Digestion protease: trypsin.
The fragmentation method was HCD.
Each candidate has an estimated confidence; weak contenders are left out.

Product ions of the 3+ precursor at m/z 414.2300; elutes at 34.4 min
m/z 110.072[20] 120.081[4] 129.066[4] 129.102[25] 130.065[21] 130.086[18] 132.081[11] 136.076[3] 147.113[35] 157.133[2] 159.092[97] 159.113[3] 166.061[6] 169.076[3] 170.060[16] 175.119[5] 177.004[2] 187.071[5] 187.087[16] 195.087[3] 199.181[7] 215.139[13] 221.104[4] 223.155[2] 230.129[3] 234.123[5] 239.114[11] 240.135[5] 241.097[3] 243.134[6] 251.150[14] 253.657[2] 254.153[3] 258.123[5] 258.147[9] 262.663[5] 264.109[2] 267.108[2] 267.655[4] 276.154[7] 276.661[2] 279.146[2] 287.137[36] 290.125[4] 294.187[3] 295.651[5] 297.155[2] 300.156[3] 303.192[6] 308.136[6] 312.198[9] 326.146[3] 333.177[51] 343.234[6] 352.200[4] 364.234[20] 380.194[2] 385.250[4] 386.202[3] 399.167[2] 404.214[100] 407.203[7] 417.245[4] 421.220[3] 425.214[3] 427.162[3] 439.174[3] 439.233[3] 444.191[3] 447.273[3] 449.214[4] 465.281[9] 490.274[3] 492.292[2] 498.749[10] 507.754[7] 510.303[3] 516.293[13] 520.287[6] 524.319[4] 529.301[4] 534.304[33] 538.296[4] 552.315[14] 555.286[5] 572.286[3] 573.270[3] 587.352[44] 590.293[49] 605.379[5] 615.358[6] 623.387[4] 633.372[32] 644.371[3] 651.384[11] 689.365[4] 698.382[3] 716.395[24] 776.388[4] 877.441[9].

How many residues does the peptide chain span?
The peptide is 11 residues long.

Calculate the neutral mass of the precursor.
1239.668 Da, the result of (m/z minus 1.00728) times 3.

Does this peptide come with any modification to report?
Yep: deamidation on Q10.

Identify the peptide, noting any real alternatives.
IIHTSVWAGQ(deam)K (0.90)

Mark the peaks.
imm H	110.072
int. AG	129.066
y_1-H2O	129.102
y_1-NH3	130.086
y_1	147.113
imm W	159.092
int. GQ(deam)	187.071
a_2	199.181
int. HT-H2O	221.104
int. IH-CO	223.155
int. WA-CO	230.129
int. HT	239.114
int. IH	251.150
int. WA	258.123
y_2-H2O	258.147
b_5-H2O 2+	267.655
y_2	276.154
b_5 2+	276.661
y_5-NH3 2+	287.137
y_5 2+	295.651
int. HTS-H2O	308.136
int. HTS	326.146
y_3	333.177
int. IHT	352.200
b_3	364.234
y_4-H2O	386.202
y_4	404.214
int. HTSV	425.214
int. IHTS	439.233
int. WAGQ(deam)	444.191
b_4-H2O	447.273
b_4	465.281
y_9-H2O 2+	498.749
y_9 2+	507.754
a_5	524.319
b_5-H2O	534.304
b_5	552.315
y_10-H2O 2+	555.286
y_5-NH3	573.270
y_5	590.293
a_6	623.387
b_6-H2O	633.372
b_6	651.384
y_6	689.365
y_7	776.388
y_8	877.441

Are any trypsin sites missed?
None.

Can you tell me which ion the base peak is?
The peak at m/z 404.214 belongs to y_4, i.e. the last 4 residues (AGQK), charge 1+.